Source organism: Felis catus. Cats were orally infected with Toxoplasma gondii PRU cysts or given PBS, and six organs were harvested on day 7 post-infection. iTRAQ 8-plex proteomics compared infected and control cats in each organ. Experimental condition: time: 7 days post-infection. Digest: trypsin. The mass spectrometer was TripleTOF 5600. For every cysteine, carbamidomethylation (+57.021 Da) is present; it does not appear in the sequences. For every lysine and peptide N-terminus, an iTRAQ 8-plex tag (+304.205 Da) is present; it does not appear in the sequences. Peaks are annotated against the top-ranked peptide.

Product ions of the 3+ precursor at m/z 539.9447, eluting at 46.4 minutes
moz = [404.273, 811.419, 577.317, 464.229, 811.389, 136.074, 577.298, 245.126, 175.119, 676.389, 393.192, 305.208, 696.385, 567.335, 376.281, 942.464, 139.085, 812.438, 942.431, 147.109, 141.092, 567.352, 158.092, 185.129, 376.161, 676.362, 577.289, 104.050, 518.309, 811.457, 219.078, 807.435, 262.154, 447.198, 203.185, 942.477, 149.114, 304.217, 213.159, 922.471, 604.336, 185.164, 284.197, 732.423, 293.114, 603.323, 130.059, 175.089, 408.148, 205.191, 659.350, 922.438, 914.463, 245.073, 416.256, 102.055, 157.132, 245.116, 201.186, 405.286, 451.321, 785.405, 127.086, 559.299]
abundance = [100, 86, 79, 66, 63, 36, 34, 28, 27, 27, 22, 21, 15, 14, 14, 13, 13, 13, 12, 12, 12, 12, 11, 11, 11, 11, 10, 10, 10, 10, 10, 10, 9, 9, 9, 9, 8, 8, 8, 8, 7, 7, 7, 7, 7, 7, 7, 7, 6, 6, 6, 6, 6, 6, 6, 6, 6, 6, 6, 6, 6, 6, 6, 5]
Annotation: 175.119 y1+, 262.154 y2+, 393.192 y3+, 464.229 y4+, 577.317 y5+, 676.389 y6+, 807.435 y7+, 922.438 y8+, 404.273 b1+, 567.352 b2+, 696.385 b3+, 811.419 b4+, 942.464 b5+, 158.092 y1-NH3+, 245.126 y2-NH3+, 376.161 y3-NH3+, 447.198 y4-NH3+, 559.299 y5-H2O+, 659.350 y6-NH3+, 376.281 a1+, 914.463 a5+, 185.129 internal-LA, 284.197 internal-VLA, 293.114 internal-YE, 102.055 immonium E, 104.050 immonium M, 136.074 immonium Y
Proposed peptides: {"VYEDMVLAMSR": "99%"}
Modified residues: only the fixed ones
Chemical formula: C63[13C]7H116N17[15N]O21S2
Calculated mass: 1616.8209 Da
Error: -5.3 ppm
Bonds covered: 10 of 10
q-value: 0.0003
Stretches of unproven order: none